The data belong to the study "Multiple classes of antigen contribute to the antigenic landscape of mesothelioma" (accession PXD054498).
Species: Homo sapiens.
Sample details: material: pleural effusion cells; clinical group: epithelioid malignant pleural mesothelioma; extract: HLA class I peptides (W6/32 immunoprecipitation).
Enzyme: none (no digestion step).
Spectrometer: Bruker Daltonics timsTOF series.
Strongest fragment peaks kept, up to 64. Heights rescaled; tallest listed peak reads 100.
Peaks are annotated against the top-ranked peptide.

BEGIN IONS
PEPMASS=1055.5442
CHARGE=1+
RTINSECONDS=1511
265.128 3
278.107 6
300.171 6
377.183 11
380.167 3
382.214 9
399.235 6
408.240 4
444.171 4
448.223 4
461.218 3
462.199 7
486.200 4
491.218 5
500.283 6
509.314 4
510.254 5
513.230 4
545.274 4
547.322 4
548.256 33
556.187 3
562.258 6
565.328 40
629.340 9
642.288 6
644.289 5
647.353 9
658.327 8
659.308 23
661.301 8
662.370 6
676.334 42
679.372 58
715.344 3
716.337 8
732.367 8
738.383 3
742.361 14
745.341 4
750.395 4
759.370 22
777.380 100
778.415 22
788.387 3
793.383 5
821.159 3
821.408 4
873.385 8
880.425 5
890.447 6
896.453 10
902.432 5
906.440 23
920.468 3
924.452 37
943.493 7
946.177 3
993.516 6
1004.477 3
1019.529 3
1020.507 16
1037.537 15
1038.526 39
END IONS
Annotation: 565.328 (y(5)); 679.372 (y(6) +N); 278.107 (b(2) +NY); 377.183 (b(3) +V); 491.218 (b(4) +N); 676.334 (b(6) +GK); 777.380 (b(7) +T); 924.452 (b(8) +F); 547.322 (y(5)-H2O); 658.327 (b(6)-H2O); 659.308 (b(6)-NH3); 759.370 (b(7)-H2O); 906.440 (b(8)-H2O); 896.453 (a(8)); 1037.537 (prec-H2O); 1038.526 (prec-NH3); 399.235 (internal-VNGK)
Top candidate: NYVNGKTFL
Probability: 99%
Modified residues: none | Monoisotopic mass: 1054.5447 Da | Precursor mass error: -7.4 ppm | Backbone bonds with an ion: 6 of 8 | Source protein: Proteasome subunit alpha type-2 (PSMA2, P25787) | Residues: 166-174 | Protein's organism: Homo sapiens | Neutral mass: 1054.537 Da | Order not shown by the fragments: N1-Y2, G5-K6